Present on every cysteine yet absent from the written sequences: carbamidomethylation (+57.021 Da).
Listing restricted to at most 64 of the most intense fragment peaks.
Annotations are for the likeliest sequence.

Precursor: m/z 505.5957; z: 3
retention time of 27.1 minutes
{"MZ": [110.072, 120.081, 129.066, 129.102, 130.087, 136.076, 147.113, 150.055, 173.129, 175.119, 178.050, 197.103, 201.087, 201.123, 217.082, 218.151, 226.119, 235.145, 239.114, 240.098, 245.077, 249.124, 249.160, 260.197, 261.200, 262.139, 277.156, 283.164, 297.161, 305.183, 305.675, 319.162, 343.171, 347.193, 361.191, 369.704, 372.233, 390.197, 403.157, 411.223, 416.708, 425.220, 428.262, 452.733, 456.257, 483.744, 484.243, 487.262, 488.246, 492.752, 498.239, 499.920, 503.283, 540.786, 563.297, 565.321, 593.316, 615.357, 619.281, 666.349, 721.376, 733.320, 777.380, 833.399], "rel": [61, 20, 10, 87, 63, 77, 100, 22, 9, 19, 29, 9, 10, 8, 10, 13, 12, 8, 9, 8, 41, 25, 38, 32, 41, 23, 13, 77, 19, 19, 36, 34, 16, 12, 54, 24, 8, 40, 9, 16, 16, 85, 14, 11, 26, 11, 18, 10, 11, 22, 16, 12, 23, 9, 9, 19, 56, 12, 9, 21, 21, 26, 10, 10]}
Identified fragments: y1 = 147.113, y2 = 262.139, y3 = 319.162, y4 = 390.197, y5 = 503.283, y6 = 666.349, b3 = 343.171, b4 = 456.257, b5 = 593.316, b5^2+ = 297.161, b6 = 721.376, b6^2+ = 361.191, b7^2+ = 425.220, b9^2+ = 563.297, y1-18 = 129.102, y1-17 = 130.087, y7-17 = 777.380, y8-18^2+ = 452.733, b2-17 = 197.103, b7-17^2+ = 416.708, b8-17^2+ = 498.239, a4 = 428.262, a5 = 565.321, parent-17^3+ = 499.920, int AG = 129.066, int YL-28 = 249.160, int YL = 277.156, immonium H = 110.072, immonium Y = 136.076
Leading candidate: GRELHQQYLAGDK
Confidence: firm, 99%
Runners-up: none
Mods: none
Calculated monoisotopic mass: 1513.7637 Da
Precursor error: +1.0 ppm
Precursor neutral mass: 1513.765 Da
Residues whose order the peaks leave open: G1-E3

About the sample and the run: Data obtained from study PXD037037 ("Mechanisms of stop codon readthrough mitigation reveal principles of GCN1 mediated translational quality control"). The study's record names Caenorhabditis elegans and Homo sapiens. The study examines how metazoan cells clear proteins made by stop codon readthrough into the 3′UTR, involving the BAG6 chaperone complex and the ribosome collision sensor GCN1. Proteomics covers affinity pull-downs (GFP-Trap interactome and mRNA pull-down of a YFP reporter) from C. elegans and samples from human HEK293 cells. Protease: trypsin. The instrument was Q Exactive HF, and the fragmentation method was HCD.